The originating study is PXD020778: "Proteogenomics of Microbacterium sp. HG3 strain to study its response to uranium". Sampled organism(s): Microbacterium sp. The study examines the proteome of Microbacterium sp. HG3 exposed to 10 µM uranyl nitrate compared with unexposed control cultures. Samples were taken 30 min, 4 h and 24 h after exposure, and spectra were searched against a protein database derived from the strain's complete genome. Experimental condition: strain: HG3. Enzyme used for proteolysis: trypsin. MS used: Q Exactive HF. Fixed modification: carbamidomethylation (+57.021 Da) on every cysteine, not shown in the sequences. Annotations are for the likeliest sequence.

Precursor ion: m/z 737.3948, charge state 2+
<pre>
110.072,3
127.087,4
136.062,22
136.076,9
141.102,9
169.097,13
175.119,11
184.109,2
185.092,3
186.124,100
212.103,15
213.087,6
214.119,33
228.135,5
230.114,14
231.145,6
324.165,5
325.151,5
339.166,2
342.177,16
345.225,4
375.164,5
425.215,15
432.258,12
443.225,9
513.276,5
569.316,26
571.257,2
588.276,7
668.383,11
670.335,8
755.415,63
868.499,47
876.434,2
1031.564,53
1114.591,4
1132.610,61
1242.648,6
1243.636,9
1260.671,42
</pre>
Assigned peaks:
mz,ion
175.119,y1 +R
345.225,y3 +GL
432.258,y4 +S
569.316,y5 +H
668.383,y6 +V
755.415,y7 +S
868.499,y8 +I
1031.564,y9 +Y
1132.610,y10 +T
1260.671,y11 +Q
214.119,b2 +NV
342.177,b3 +Q
443.225,b4 +T
1114.591,y10-H2O
1242.648,y11-H2O
1243.636,y11-NH3
324.165,b3-H2O
325.151,b3-NH3
425.215,b4-H2O
588.276,b5-H2O
186.124,a2
212.103,int. QT-H2O
228.135,int. VQ
230.114,int. QT
110.072,H immonium
136.076,Y immonium
Putative peptide: NVQTYISVHSGLR, near certain, 99%
Modifications: none
Monoisotopic mass: 1472.7736 Da
Precursor mass error: +1.0 ppm
Bonds covered: 10 of 12
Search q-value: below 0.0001